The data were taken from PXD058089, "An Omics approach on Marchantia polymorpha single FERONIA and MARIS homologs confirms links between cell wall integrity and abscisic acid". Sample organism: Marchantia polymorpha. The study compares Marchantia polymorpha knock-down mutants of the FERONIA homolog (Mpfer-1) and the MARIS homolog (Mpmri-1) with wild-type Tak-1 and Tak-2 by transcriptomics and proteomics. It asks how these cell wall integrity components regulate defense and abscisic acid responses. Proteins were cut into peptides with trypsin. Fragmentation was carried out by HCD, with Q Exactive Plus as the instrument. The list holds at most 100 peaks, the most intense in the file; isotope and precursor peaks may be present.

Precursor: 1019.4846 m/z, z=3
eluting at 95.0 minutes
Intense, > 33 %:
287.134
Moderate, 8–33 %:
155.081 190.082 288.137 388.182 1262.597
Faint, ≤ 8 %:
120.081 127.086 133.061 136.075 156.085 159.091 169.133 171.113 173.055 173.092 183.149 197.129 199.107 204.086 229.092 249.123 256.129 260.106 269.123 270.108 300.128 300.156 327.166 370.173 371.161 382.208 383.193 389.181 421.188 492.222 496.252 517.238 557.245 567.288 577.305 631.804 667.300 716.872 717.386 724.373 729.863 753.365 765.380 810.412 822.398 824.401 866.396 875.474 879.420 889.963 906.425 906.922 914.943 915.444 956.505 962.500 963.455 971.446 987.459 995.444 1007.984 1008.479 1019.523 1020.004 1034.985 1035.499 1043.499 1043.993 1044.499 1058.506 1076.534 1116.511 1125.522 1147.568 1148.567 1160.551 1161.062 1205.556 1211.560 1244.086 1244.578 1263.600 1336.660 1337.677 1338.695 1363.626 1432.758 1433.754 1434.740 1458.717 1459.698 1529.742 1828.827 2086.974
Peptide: GPIENLSDHLADPVANNAWAYATTFTPGN
How sure: 99%
Formula: C136H198N36O45 | Monoisotopic mass: 3055.4312 Da | Matched intensity: 79% | Bond coverage: 17 of 28 | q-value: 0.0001 | Protein: Chlorophyll a-b binding protein, chloroplastic (AXG93_3698s1160, A0A176VXF1) | Residues: 237-265 | Organism: Marchantia polymorpha | Order not shown by the fragments: G1-P2, I3-H9, P13-V14, Y21-A22, T23-F25
Marked peaks:
- 133.061: y1
- 190.082: y2
- 287.134: y3
- 388.182: y4
- 971.446: y9
- 155.081: b2
- 963.455: b9
- 1076.534: b10
- 1147.568: b11
- 1262.597: b12
- 631.804: b12++
- 1458.717: b14
- 729.863: b14++
- 765.380: b15++
- 822.398: b16++
- 879.420: b17++
- 914.943: b18++
- 1007.984: b19++
- 1043.499: b20++
- 1160.551: b22++
- 173.055: y2-NH3
- 269.123: y3-H2O
- 270.108: y3-NH3
- 370.173: y4-H2O
- 517.238: y5-H2O
- 906.425: b18-NH3++
- 1034.985: b20-NH3++
- 1116.511: b21-NH3++
- 127.086: a2
- 169.133: int PV-CO
- 171.113: int VA
- 173.092: int AT
- 197.129: int PV
- 199.107: int TP
- 229.092: int NN
- 249.123: int TF
- 256.129: int TPG
- 300.128: int ANN
- 300.156: int LAD
- 382.208: int PVAN
- 383.193: int ADPV
- 421.188: int WAY
- 492.222: int AWAY
- 496.252: int PVANN
- 567.288: int PVANNA
- 120.081: F immonium
- 136.075: Y immonium
- 159.091: W immonium
- 156.085: b2 M+1
- 288.137: y3 M+1
- 906.922: b18-NH3++ M+1
- 915.444: b18++ M+1
- 1008.479: b19++ M+1
- 1043.993: b20++ M+1
- 1044.499: b20++ M+2
- 1148.567: b11 M+1
- 1161.062: b22++ M+1
- 1263.600: b12 M+1